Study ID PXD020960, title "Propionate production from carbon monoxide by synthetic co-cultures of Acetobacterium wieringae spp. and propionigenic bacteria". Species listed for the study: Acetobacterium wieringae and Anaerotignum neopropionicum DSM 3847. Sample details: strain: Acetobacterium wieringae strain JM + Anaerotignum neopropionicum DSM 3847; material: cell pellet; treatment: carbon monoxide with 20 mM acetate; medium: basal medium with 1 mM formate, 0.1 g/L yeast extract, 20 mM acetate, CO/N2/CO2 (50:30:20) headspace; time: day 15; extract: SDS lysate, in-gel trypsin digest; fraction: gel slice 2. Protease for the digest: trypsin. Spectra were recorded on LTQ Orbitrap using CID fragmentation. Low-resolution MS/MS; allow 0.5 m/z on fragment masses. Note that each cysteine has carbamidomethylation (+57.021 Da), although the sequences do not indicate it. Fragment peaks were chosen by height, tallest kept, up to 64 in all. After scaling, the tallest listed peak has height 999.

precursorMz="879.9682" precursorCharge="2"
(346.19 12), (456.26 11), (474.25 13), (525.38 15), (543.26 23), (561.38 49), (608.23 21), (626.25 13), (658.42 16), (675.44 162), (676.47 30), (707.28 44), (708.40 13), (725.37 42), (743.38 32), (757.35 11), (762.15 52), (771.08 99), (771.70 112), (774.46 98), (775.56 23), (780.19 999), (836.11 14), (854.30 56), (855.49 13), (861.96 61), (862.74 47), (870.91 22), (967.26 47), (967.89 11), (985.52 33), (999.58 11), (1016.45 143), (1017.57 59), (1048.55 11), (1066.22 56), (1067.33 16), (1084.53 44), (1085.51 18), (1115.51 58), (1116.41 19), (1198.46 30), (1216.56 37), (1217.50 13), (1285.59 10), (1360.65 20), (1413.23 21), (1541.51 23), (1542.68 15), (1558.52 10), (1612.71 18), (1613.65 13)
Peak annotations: 346.19 (y3); 474.25 (y4); 561.38 (y5); 675.44 (y6); 774.46 (y7); 1016.45 (y9); 1115.51 (y10); 1216.56 (y11); 1360.65 (y13); 780.19 (y15²⁺); 743.38 (b8); 985.52 (b10); 1084.53 (b11); 771.08 (y15-H2O²⁺); 725.37 (b8-H2O); 854.30 (b9-H2O); 870.91 (prec-H2O²⁺); 676.47 (y6 13C); 775.56 (y7 13C); 855.49 (b9-H2O 13C); 1017.57 (y9 13C); 1085.51 (b11 13C); 1116.41 (y10 13C); 1217.50 (y11 13C)
Interpretation: SLPTGSTVEIVNSQQAK, probability 99%
PTMs: none
Chemical formula: C74H127N21O28
Precursor mass error: +3.4 ppm
Matched intensity: 74%
Backbone bonds with an ion: 10 of 16
Protein match: Clostridial hydrophobic W (FXB42_07820, A0A5D0WNU2)
Position in protein: 718-734
Measured neutral mass: 1757.922 Da